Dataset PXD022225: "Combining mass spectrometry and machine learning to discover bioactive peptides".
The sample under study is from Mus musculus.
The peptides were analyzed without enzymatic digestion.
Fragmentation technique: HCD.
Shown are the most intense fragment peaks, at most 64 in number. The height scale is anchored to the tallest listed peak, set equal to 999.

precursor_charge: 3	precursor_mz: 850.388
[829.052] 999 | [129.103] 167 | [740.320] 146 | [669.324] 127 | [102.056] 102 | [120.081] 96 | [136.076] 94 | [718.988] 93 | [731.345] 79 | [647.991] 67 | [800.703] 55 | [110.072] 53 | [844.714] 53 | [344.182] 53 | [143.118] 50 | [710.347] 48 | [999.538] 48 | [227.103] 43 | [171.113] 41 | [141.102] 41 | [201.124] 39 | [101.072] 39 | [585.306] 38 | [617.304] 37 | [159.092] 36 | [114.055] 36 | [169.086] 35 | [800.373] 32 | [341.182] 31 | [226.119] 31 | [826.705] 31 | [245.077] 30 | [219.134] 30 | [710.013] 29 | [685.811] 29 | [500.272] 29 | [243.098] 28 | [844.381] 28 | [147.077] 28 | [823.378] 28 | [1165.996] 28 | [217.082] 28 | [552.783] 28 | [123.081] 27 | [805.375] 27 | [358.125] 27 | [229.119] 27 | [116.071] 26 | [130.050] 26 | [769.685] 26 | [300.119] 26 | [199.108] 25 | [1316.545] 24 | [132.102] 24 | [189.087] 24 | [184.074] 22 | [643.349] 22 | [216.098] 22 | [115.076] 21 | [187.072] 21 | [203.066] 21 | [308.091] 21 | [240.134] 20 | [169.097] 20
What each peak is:
| m/z | ion |
|---|---|
| 552.783 | y9^2 |
| 617.304 | y10^2 +E |
| 731.345 | y18^3 |
| 769.685 | y19^3 +D |
| 114.055 | b1 +(ac)-A |
| 243.098 | b2 +E |
| 358.125 | b3 +D |
| 1316.545 | b11 |
| 585.306 | y10-CH4SO^2 |
| 829.052 | parent-CH4SO^3 |
| 844.381 | parent-H2O^3 |
| 844.714 | parent-NH3^3 |
| 101.072 | imm Q |
| 102.056 | imm E |
First choice: (ac)-AEDADMRNELEEM(ox)QRRADQLA
Estimated probability: 0.90
Mods: acetylation on the N-terminus and oxidation on M13
Chemical formula: C100H165N33O41S2
Share of listed intensity explained: 42%
Cleavages seen: 5 of 20
Taxon: Mus musculus
Observed mass: 2548.142 Da